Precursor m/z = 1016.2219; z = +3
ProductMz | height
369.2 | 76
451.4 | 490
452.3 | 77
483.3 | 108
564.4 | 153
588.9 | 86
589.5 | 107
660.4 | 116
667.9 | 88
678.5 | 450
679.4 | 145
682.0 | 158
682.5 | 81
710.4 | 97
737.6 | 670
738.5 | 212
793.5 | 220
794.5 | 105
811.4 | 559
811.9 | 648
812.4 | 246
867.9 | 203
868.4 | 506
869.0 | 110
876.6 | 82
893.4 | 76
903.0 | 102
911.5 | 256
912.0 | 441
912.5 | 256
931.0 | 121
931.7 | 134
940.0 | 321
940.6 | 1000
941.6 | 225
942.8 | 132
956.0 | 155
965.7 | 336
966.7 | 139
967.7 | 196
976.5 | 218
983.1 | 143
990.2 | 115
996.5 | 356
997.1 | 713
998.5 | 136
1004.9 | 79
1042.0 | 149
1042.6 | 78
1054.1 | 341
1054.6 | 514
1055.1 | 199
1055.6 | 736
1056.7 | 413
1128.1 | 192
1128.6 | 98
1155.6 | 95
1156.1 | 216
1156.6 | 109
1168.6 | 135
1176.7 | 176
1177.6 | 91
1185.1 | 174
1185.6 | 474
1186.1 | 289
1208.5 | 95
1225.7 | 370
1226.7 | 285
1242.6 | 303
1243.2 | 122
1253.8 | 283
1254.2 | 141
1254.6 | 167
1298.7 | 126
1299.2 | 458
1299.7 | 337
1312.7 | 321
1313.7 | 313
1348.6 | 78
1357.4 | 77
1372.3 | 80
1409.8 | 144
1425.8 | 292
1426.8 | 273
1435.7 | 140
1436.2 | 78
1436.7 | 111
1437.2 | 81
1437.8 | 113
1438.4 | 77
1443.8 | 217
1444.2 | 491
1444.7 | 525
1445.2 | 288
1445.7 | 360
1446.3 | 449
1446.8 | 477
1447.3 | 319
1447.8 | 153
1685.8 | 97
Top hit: [TMTpro]-K[TMTpro]PMPNWGSDLSGIDFDNIK[TMTpro]
Probability correct: 0.99
Next best: none
Calculated monoisotopic mass: 3045.6415 Da | Mass error: +0.8 ppm | Intensity explained: 50% | Backbone bonds with an ion: 15 of 18 | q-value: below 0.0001 | Protein match: Iron-sulfur cluster assembly protein SufB (KY5_1846c, A0A291Q605) | Taxon: Streptomyces formicae | Neutral mass: 3045.644 Da | Order not fixed by the main ion series: P2-M3, P4-N5, S8-D9
Marked peaks: y5 (940.6); y6 (1055.6); b1 (737.6); b9++ (811.4); b10++ (868.4); y1 (451.4); b16++ (1185.6); b18++ (1299.2); y3 (678.5); b11++ (912.0); y6 isotope (1056.7); y8 (1225.7); b13++ (996.5); b14++ (1054.1); b3 (965.7); y9 (1312.7); b12++ (940.0); y9 isotope (1313.7); b17++ (1242.6); y10 (1425.8); y8 isotope (1226.7); y10 isotope (1426.8); y5 isotope (941.6); y4 (793.5); b1 isotope (738.5); b5 (1176.7); b6++ (682.0); y2 (564.4); y3 isotope (679.4); b3 isotope (966.7); y7 (1168.6); b12-H2O++ (931.0); b3++ (483.3); y4 isotope (794.5); b7++ (710.4); y18++ (1155.6); b5 isotope (1177.6); b5++ (588.9); y1 isotope (452.3); b1++ (369.2)

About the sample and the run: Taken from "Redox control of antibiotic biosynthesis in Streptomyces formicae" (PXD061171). The specimen is from Streptomyces formicae. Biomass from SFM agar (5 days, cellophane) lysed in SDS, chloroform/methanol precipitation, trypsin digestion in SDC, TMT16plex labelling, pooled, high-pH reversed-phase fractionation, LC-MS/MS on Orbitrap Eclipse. Recorded for this sample: material: whole-cell biomass; medium: SFM agar; time: 5 days growth. The protease here was trypsin. Fragmentation by CID; spectra measured on Orbitrap Eclipse. Fragment masses are of low resolution, good to about 0.5 m/z.